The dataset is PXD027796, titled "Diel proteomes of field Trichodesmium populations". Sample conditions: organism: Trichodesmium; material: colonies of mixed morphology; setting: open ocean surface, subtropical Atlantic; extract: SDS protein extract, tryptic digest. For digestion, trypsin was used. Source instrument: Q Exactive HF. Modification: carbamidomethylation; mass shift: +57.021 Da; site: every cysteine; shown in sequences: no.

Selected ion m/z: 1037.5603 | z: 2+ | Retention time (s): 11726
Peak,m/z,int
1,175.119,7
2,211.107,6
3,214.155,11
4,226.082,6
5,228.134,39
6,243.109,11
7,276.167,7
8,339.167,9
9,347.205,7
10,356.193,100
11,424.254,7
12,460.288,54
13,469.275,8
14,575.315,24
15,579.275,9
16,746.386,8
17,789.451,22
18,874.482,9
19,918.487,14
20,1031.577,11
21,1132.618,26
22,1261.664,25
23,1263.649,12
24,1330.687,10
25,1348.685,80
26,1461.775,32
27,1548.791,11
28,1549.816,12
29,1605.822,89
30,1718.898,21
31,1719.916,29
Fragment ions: 175.119 y1, 211.107 b2-NH3, 228.134 b2, 243.109 internal-NQ, 276.167 y2, 339.167 b3-NH3, 347.205 y3, 356.193 b3, 460.288 y4, 469.275 b4, 575.315 y5, 789.451 y7, 918.487 y8, 1031.577 y9, 1132.618 y10, 1261.664 y11, 1330.687 y12-H2O, 1348.685 y12, 1461.775 y13, 1548.791 y14, 1605.822 y15, 1718.898 y16
Candidate sequences: {"LNQIGSLSETLETIDLATR": "90%"}
Formula: C88H152N24O33
Calculated monoisotopic mass: 2073.0954 Da
Precursor mass error: +5.1 ppm
Explained intensity: 85%
Bonds covered: 16 of 18
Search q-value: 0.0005
Order not fixed by the main ion series: L1-N2, T13-I14